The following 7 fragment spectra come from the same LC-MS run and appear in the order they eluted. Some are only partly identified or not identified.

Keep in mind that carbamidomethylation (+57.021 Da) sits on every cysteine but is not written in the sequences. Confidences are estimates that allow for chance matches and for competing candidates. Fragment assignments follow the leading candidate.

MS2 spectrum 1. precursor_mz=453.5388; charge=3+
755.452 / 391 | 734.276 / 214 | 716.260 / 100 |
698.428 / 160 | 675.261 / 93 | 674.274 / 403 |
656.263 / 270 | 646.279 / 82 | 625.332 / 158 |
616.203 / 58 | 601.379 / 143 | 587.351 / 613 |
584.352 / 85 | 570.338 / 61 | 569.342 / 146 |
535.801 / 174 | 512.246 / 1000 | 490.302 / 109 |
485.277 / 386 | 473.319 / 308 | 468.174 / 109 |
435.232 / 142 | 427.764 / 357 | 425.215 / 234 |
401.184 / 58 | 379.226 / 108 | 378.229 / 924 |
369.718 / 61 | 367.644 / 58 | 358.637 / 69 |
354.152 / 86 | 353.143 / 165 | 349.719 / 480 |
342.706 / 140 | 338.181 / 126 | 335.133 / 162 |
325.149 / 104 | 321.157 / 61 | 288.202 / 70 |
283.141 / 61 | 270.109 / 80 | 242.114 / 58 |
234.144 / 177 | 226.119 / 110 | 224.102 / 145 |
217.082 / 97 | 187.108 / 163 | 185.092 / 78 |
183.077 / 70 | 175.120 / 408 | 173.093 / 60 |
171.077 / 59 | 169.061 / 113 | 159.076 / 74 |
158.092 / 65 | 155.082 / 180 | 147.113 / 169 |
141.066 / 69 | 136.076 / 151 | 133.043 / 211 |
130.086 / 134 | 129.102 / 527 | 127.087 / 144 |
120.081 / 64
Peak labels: 133.043 a1; 136.076 imm(Y); 158.092 y1-NH3; 175.120 y1; 321.157 y2-NH3; 338.181 y2; 358.637 b6-H2O++; 367.644 b6++; 425.215 y3; 512.246 y4; 616.203 b5-NH3; 625.332 y5; 716.260 b6-H2O; 734.276 b6
First choice: CNDKDTLSSYR (confidence 99%)
Mass error: +1.0 ppm | Matched intensity: 24%
Likely interfering peptide: EGTTDVGPQGKLR, 3+, precursor 453.24. Ions: 288.202 y2; 473.319 y4; 601.379 y5; 698.428 y6; 755.452 y7

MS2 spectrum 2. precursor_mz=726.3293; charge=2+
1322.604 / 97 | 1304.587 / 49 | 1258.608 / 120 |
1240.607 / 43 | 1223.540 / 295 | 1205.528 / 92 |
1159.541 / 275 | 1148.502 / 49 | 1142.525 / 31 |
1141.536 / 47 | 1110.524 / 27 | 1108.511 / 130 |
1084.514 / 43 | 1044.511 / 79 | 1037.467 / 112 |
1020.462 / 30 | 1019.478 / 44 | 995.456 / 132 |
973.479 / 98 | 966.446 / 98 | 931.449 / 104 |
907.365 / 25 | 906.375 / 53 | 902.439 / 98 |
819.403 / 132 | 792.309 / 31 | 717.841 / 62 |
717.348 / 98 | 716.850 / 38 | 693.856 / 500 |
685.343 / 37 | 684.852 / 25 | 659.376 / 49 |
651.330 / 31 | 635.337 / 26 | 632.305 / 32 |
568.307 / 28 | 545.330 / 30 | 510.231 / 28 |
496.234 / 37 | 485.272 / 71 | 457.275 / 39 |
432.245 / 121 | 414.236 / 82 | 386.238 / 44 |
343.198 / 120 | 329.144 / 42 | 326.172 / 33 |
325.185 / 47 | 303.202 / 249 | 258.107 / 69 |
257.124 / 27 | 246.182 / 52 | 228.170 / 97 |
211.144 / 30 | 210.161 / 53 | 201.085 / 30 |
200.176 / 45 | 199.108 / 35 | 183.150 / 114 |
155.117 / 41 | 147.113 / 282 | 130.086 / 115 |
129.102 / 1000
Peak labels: 129.102 y1-H2O; 130.086 y1-NH3; 147.113 y1; 201.085 b2; 258.107 b3; 329.144 b4; 496.234 y4; 931.449 y9-CH4SO; 995.456 y9
First choice: AEGAQPTEATAM(ox)MK (confidence 45%) or AEGAQPTEATAMM(ox)K (confidence 45%)
Likely interfering peptide: KVDAAM(ox)CNIEGVK, 2+, precursor 725.85. Ions: 228.170 b2; 246.182 y2; 303.202 y3; 343.198 b3; 414.236 b4; 432.245 y4; 485.272 b5; 545.330 y5; 632.305 b6; 819.403 y7; 906.375 b8; 1037.467 y9; 1108.511 y10; 1148.502 b10; 1205.528 b11; 1223.540 y11; 1304.587 b12; 1322.604 y12

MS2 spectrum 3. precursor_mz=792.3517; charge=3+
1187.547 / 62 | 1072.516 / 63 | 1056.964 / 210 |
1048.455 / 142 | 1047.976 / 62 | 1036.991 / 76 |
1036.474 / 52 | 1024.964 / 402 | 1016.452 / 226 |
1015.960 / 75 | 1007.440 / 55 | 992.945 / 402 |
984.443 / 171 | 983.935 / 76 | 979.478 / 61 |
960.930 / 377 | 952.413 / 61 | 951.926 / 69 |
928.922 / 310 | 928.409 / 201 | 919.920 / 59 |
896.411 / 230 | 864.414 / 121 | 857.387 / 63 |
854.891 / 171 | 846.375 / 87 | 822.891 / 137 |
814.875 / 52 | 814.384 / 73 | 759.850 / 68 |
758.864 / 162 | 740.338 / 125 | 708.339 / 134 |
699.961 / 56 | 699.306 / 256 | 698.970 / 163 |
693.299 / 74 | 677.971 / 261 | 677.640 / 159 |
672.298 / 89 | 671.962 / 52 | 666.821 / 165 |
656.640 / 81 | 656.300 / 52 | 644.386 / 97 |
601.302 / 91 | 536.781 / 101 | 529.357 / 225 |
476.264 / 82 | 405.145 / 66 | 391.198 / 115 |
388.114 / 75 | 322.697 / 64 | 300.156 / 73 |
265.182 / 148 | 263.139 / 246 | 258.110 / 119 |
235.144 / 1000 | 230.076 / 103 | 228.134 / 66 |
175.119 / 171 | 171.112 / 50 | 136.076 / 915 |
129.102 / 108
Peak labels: 136.076 imm(Y); 175.119 y1; 228.134 VQ internal; 235.144 a2; 258.110 QE internal; 263.139 b2; 265.182 y4++; 322.697 y5++; 391.198 b3; 405.145 QEM(ox) internal; 529.357 y4; 536.781 y9++; 601.302 y10++; 644.386 y5; 666.821 y11++; 708.339 y12-CH4SO++; 740.338 y12++; 822.891 y14-CH4SO++; 846.375 y14-NH3++; 854.891 y14++; 896.411 y15-CH4SO++; 928.409 y15++; 983.935 y16-H2O++; 984.443 y16-H2O++ 13C; 1024.964 y17-CH4SO++; 1048.455 y17-NH3++; 1056.964 y17++
First choice: YVQEM(ox)QTM(ox)MEQNADDVRVR (confidence 90%) or YVQEM(ox)QTMM(ox)EQNADDVRVR (confidence 10%)
Mass error: -0.8 ppm | Matched intensity: 57%

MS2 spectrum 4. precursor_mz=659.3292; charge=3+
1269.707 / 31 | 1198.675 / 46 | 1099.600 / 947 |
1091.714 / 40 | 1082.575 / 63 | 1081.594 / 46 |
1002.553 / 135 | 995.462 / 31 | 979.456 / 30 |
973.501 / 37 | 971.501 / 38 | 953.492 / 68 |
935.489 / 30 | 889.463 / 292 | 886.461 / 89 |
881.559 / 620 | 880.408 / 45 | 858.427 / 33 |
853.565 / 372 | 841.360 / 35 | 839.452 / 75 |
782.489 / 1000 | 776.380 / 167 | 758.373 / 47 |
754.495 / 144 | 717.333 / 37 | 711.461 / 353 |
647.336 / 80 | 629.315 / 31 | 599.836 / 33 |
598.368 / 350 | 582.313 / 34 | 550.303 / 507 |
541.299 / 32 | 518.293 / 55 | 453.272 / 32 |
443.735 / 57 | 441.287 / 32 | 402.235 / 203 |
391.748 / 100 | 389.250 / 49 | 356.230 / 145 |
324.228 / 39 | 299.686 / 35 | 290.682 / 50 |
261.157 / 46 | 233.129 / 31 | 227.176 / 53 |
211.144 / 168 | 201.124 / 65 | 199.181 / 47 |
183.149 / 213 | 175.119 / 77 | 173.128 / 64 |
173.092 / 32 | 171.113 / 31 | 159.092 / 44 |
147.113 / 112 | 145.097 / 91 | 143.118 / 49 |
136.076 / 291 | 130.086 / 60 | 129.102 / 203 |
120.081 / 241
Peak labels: 120.081 imm(F); 129.102 y1-H2O; 130.086 y1-NH3; 136.076 imm(Y); 147.113 y1; 233.129 a2; 402.235 y4; 758.373 y15++; 858.427 y17++
First choice: YPTVSIHGIEGAFSDPGTK (confidence 60%)

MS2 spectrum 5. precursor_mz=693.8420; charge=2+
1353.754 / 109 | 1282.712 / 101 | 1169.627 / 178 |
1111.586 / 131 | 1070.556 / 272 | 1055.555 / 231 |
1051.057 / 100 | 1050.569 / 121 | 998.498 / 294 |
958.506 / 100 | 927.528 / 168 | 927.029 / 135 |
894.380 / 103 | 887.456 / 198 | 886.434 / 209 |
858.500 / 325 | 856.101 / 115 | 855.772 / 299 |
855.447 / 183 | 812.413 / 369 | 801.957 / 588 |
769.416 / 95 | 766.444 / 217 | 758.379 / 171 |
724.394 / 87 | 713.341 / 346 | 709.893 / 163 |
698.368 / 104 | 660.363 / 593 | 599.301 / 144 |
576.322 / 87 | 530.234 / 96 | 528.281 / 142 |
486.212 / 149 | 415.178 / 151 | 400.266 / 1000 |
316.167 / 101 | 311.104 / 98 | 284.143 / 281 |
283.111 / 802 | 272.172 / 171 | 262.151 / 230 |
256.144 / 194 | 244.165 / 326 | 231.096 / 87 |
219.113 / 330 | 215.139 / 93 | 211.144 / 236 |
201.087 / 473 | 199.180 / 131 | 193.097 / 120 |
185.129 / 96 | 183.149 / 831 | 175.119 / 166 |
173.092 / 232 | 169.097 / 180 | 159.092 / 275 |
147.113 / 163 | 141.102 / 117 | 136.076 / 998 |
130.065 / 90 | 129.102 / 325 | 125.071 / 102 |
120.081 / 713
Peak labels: 120.081 imm(F); 129.102 y1-H2O; 136.076 imm(Y); 147.113 y1; 173.092 a2; 201.087 b2; 244.165 y2; 316.167 PAF internal; 528.281 y9++; 958.506 y8; 1055.555 y9
First choice: AEMPAFSYFVPK (confidence 99%)
Mass error: +0.4 ppm | Matched intensity: 24%
Likely interfering peptide: M(ox)YPWMALVAIQNEDPRK, 3+, precursor 693.34. Ions: 311.104 b2; 400.266 y3; 758.379 y6; 886.434 y7; 1070.556 y9; 1169.627 y10; 1282.712 y11; 1353.754 y12

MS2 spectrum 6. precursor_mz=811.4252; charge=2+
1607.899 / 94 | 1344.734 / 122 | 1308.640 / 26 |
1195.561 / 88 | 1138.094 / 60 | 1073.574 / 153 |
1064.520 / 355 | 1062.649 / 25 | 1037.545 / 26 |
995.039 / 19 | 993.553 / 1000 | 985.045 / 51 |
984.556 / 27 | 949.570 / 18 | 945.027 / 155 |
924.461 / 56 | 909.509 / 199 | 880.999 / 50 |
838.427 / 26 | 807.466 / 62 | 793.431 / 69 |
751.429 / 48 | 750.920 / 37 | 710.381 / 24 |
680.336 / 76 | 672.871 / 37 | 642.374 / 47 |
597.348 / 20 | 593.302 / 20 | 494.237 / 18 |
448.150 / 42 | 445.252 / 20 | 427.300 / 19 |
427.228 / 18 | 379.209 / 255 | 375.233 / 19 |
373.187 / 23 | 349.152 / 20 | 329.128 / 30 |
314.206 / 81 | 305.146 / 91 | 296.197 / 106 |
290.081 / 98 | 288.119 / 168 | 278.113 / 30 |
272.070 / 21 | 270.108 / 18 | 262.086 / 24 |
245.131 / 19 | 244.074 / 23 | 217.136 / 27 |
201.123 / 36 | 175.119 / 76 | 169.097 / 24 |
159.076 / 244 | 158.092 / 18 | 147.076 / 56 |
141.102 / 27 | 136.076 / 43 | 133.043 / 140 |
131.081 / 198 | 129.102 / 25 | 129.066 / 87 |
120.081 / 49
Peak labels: 120.081 imm(F); 158.092 y1-NH3; 175.119 y1; 201.123 b2; 296.197 b3-H2O; 314.206 b3; 373.187 y4-NH3; 838.427 y8; 1064.520 y10; 1195.561 y11; 1308.640 y12
First choice: ISLLMPEMFVAGSAR (confidence 90%)
Mass error: -0.6 ppm | Matched intensity: 17%
Likely interfering peptide: SAECPAGFIRPPLIMLSVDGFR, 3+, precursor 811.75. Ions: 159.076 b2; 288.119 b3; 379.209 y3; 448.150 b4; 494.237 y4; 593.302 y5; 680.336 y6; 924.461 y8; 1037.545 y9; 1344.734 y12

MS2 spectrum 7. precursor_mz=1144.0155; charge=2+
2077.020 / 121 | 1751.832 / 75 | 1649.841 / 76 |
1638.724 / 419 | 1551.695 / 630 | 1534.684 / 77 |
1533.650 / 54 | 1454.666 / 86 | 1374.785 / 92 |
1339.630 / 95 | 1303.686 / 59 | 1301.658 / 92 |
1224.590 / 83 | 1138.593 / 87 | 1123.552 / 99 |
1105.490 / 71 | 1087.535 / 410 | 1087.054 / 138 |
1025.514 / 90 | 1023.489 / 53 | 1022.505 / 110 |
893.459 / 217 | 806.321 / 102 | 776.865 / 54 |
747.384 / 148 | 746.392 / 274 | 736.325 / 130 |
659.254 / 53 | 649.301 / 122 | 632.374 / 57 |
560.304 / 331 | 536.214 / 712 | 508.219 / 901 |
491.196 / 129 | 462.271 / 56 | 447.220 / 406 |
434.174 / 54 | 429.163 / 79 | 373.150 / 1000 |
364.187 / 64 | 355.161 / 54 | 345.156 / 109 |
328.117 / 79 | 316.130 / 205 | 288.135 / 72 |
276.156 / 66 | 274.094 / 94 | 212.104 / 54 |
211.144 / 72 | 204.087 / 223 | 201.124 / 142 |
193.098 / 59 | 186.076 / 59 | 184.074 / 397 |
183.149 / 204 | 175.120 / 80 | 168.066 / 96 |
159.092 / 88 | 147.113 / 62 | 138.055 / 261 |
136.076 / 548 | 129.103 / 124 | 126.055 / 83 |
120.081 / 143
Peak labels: 120.081 imm(F); 129.103 y1-H2O; 136.076 imm(Y); 147.113 y1; 159.092 imm(W); 201.124 LS internal; 276.156 y2; 288.135 a3; 316.130 b3; 328.117 PDD internal; 345.156 a4; 364.187 YLS internal; 373.150 b4; 429.163 PDDT internal; 447.220 y4; 508.219 a5; 536.214 b5; 560.304 y5; 649.301 b6; 659.254 PDDTTE internal; 736.325 b7; 746.392 y6; 893.459 y7; 1022.505 y8; 1123.552 y9; 1224.590 y10; 1339.630 y11; 1454.666 y12; 1534.684 y13-NH3; 1551.695 y13; 1638.724 y14; 1751.832 y15
First choice: (pyro)-QGFGYLSPDDTTEFWLGNEK (confidence 99%)
Mass error: +2.1 ppm | Matched intensity: 67%

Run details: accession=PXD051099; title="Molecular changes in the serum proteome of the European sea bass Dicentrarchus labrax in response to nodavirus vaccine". The sample was obtained from Dicentrarchus labrax. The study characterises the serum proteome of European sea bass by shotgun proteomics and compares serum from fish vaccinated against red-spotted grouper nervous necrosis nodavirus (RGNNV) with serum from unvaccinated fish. Sample conditions: material: blood serum. For digestion, trypsin was used. What were the spectra measured on? Orbitrap Exploris 480.